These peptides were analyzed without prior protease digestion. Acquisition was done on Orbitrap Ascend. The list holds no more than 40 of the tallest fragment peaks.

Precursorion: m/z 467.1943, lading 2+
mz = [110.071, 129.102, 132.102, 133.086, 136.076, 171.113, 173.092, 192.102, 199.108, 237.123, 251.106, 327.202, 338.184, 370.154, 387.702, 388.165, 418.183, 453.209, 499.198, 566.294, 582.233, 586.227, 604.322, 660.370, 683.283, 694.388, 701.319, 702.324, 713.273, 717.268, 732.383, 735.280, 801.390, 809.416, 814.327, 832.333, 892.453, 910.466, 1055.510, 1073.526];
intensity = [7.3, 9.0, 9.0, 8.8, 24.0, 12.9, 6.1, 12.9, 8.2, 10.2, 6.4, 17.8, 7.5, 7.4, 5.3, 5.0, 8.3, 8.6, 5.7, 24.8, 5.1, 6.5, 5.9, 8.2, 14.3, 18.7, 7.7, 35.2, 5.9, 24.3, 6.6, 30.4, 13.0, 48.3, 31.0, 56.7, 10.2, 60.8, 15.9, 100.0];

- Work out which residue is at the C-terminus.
  The residue is methionine (M).

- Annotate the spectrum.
  110.07 imm H | 171.11 a2 | 199.11 b2 | 251.11 y2 | 370.15 y3-18 | 388.17 y3 | 499.20 y4-18 | 582.23 internal-PSMEH | 683.28 b6 | 717.27 y6-18 | 735.28 y6 | 814.33 y7-18 | 832.33 y7

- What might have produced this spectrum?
  TPSMEHTM (99%)

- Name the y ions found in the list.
  y2, y3, y6 and y7.

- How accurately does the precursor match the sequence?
  We calculate m/z 467.1939, so the error is +0.9 ppm.

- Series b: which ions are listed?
  b2 and b6.

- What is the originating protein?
  RNA-binding motif, single-stranded-interacting protein 1 (RBMS1, P29558), residues 322 to 329.